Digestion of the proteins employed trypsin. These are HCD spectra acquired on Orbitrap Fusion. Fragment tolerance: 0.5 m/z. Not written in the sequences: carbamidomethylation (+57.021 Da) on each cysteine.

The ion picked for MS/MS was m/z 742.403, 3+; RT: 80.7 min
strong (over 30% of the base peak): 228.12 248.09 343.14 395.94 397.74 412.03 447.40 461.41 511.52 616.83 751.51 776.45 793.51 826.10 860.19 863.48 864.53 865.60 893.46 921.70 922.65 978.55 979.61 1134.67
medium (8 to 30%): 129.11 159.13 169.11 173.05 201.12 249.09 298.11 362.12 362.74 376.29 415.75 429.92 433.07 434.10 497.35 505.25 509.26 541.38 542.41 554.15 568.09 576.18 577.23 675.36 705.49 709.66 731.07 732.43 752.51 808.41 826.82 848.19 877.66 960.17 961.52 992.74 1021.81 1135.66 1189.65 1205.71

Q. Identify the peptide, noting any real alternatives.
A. {"VGDRIPLIGVGGIDSAEAAWTK": "99%"}

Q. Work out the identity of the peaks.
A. 863.48 y8 | 978.55 y9 | 751.51 b7 | 921.70 b9 | 979.61 y9 13C | 461.41 b9++ | 776.45 y7 | 1134.67 b12 | 248.09 y2 | 129.11 a2 or y1-H2O | 1205.71 y12 | 709.66 y21+++ | 568.09 b12++ | 705.49 y6 | 433.07 b8++ | 505.25 y4 | 752.51 b7 13C | 541.38 b5 | 159.13 imm W | 1135.66 b12 13C | 376.29 b7++ | 961.52 y9-NH3

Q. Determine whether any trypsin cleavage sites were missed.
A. 1, C-terminal to R4.